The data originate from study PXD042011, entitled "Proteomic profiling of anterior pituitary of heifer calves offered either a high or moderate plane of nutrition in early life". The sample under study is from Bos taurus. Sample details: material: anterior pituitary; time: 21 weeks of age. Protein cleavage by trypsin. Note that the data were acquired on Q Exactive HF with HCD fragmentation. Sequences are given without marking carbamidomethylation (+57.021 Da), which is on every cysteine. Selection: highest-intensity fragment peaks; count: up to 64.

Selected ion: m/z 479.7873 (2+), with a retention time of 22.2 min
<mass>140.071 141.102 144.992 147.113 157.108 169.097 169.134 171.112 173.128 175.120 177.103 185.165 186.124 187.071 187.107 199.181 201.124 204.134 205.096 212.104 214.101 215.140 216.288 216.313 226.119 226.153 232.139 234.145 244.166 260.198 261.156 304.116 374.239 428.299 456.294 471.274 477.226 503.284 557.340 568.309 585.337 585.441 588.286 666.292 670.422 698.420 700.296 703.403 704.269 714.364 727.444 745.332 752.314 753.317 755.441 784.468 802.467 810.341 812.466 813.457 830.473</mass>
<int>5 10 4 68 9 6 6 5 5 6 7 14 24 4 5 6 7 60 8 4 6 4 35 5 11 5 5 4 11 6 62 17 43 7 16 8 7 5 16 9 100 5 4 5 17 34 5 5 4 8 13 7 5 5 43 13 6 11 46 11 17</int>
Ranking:
1. RVSLELGGK, very high, 99%
Formula: C41H75N13O13
Calculated monoisotopic mass: 957.5607 Da
Precursor mass error: -0.7 ppm
Explained intensity: 68%
Backbone bonds with an ion: 7 of 8
Precursor neutral mass: 957.560 Da
Fragment matches: y1 (147.113), y2 (204.134), y3 (261.156), y4 (374.239), y5 (503.284), y7 (703.403), y8 (802.467), b4 (456.294), b5 (585.337), b6 (698.420), b7 (755.441), b8 (812.466), y2-H2O (186.124), y2-NH3 (187.107), b5-NH3 (568.309), a4 (428.299), a5 (557.340), a6 (670.422), a7 (727.444), a8 (784.468), parent-NH3^2 (471.274), internal LG (171.112), internal SL-CO (173.128), internal SL (201.124)